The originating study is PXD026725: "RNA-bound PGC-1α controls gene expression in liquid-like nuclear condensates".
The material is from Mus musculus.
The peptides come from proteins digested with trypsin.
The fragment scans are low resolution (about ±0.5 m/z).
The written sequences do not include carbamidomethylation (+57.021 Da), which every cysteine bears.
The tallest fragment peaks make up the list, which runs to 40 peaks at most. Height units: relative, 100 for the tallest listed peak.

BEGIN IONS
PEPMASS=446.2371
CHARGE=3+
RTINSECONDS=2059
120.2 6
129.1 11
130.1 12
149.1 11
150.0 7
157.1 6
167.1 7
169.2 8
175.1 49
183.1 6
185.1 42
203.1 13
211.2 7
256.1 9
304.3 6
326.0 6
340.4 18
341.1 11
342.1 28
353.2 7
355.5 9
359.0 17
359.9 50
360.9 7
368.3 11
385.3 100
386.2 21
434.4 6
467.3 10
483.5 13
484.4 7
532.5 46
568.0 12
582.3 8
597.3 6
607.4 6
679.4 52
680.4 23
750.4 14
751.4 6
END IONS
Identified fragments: 175.1 = y1; 385.3 = y3; 597.3 = y5; 434.4 = y7 2+; 532.5 = y9 2+; 355.5 = y9 3+; 568.0 = y10 2+; 203.1 = b2; 582.3 = b11 2+; 157.1 = y1-H2O; 368.3 = y3-NH3; 185.1 = b2-H2O; 256.1 = b3-H2O; 353.2 = b4-H2O; 386.2 = y3 13C
Sequence: DSAPVRNPDPLR
How sure: near certain
Competing matches: none
Elemental formula: C56H93N19O19
Precursor error: -0.0 ppm
Share of listed intensity explained: 50%
Source protein: Microtubule-associated protein (Map4, A0A0G2JFH2)
Location: 933-944
Protein's organism: Mus musculus
Precursor neutral mass: 1335.689 Da
Residues whose order the peaks leave open: D1-S2, P4-V5, R6-N7, P8-D9, P10-L11